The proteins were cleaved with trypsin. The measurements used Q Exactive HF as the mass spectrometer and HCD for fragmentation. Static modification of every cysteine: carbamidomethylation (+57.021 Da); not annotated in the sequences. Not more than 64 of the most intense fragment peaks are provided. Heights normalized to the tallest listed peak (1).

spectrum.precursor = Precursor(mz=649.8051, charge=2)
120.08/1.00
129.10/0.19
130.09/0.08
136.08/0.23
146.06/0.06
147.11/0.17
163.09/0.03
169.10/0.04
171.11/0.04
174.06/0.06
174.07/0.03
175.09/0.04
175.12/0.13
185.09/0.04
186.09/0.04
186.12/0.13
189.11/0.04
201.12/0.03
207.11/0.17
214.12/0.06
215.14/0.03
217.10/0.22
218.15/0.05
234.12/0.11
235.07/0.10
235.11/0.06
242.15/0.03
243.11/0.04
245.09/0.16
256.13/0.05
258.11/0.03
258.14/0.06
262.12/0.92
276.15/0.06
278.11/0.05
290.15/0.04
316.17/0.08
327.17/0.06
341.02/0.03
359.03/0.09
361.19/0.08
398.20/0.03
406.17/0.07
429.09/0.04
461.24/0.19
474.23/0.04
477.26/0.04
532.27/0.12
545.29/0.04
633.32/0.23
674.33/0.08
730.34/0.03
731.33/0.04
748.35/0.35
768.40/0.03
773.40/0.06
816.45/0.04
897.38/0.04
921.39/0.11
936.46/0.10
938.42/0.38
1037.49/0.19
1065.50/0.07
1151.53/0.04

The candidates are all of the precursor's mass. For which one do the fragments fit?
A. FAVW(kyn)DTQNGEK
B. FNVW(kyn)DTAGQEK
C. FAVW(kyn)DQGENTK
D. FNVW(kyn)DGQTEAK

Which one? B, FNVW(kyn)DTAGQEK.

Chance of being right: 90%
Assigned peaks: 120.08 immonium F, 129.10 y1-H2O+, 130.09 y1-NH3+, 147.11 y1+, 186.09 internal-GQ, 186.12 internal-NV-CO, 214.12 internal-NV, 234.12 a2+, 245.09 b2-NH3+, 258.11 internal-QE, 258.14 y2-H2O+, 262.12 b2+, 276.15 y2+, 290.15 internal-VW(kyn), 361.19 b3+, 461.24 y4+, 532.27 y5+, 633.32 y6+, 730.34 y7-H2O+, 731.33 y7-NH3+, 748.35 y7+, 921.39 y8-NH3+, 938.42 y8+, 1037.49 y9+, 1151.53 y10+